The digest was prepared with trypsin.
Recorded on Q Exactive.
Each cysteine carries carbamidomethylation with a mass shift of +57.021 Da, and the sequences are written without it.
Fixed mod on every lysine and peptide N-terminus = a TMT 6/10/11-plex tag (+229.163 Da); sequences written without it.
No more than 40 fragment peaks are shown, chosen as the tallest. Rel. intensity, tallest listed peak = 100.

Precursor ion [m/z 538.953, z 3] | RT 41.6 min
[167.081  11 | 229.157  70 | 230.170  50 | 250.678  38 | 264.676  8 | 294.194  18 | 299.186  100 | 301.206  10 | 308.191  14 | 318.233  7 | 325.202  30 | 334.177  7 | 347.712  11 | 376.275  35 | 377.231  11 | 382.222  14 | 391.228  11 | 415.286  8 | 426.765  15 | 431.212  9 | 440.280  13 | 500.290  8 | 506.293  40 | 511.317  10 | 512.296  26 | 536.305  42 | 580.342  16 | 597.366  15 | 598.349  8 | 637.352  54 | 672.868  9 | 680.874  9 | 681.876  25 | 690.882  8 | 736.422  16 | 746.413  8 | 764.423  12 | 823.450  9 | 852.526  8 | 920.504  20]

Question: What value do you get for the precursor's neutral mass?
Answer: 1613.837 Da, from (m/z − 1.00728) × 3.

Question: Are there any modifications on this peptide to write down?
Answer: Yes, record phosphorylation on S4.

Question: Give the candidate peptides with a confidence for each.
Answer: ARAS[Phospho]PSVTCK, probability 0.99

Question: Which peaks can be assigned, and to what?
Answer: 299.186 = b4-H3PO4++, 229.157 = b2++, 637.352 = y3, 230.170 = cleaved tag, 536.305 = y2, 506.293 = precursor-H3PO4+++, 376.275 = y1, 920.504 = y6, 736.422 = y4, 597.366 = b4-H3PO4, 440.280 = b2-NH3, 391.228 = b6-H3PO4++, 347.712 = b5-H3PO4++, 301.206 = b1, 511.317 = b3-NH3, 431.212 = b6-H2O++, 823.450 = y5, 264.676 = b3++

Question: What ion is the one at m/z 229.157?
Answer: That's b2++ at m/z 229.157, in other words the first 2 residues (AR), charge 2+.

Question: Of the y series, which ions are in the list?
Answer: y1, y2, y3, y4, y5 and y6.

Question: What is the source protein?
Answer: Zinc finger protein 609 (ZNF609, O15014), residues 1282 to 1291.